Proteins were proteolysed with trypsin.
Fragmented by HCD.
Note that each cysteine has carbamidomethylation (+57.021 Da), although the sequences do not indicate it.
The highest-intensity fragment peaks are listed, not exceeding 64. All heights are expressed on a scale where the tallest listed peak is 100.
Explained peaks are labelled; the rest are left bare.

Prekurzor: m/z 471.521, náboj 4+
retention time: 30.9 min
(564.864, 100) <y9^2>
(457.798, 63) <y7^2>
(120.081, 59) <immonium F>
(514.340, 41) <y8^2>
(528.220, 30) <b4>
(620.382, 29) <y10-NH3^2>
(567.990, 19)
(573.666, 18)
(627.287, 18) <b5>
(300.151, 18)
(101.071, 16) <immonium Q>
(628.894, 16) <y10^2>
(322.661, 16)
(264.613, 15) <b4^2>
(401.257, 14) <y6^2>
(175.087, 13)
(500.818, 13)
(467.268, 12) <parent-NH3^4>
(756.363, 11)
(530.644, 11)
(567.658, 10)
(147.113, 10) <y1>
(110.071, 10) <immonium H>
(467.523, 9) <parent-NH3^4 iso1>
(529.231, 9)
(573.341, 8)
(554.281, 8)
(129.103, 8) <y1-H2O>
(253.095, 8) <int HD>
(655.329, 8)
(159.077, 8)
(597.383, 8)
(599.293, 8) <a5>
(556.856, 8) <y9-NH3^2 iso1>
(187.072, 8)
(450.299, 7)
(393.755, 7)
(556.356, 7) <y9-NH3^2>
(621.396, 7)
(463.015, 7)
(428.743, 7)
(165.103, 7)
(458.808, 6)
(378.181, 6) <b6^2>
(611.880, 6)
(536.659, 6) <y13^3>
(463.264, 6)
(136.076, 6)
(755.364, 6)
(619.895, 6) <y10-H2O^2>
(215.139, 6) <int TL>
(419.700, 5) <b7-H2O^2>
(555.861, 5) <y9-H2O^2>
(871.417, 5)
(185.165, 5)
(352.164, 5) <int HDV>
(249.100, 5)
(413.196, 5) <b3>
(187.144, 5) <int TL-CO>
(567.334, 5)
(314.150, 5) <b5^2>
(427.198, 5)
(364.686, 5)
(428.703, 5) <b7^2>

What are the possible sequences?
FQHDVQTLLLTRQRK 0.99

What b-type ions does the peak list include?
b3, b4, b5, b6 and b7.

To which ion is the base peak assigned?
m/z 564.864 represents y9^2, namely the last 9 residues (TLLLTRQRK), charge 2+.

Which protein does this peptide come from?
Sterile alpha motif domain-containing protein 9-like (SAMD9L, Q8IVG5), residues 1031 to 1045.